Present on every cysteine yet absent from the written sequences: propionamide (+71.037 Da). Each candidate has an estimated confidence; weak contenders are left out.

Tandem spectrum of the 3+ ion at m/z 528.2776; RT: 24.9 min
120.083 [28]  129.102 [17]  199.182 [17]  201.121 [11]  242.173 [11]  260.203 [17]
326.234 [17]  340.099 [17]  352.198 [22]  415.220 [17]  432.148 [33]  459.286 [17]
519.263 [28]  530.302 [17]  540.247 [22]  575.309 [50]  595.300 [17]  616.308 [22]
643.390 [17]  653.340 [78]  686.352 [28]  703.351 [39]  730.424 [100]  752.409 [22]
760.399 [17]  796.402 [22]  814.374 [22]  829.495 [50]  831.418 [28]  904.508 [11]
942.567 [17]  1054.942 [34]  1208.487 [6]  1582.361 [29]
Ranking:
  THLPGFVQQAEDLK: strong
Molecular formula: C71H111N19O22
Precursor error: -2.6 ppm
Bond coverage: 4 of 13
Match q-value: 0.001
Precursor neutral mass: 1581.811 Da
Order not shown by the fragments: T1-L3, P4-F6, A10-K14
Annotated peaks:
y5: 575.31
y7: 831.42
b3: 352.20
b6: 653.34
b7: 752.41
y1-H2O: 129.10
F immonium: 120.08

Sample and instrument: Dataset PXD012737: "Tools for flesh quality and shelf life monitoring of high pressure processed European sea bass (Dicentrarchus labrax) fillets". Organism of origin: Dicentrarchus labrax. The study tests how high pressure processing (600 MPa, 25 °C, 5 min) affects the quality and shelf life of European sea bass fillets stored at 2 °C, compared with unprocessed control fillets. Label-free SWATH-MS proteomics was run on pooled myofibrillar and sarcoplasmic protein extracts from control and processed fillets after short-term and long-term storage. Sample conditions: run type: pooled QC. The peptides result from digestion with trypsin. The instrument was TripleTOF 5600.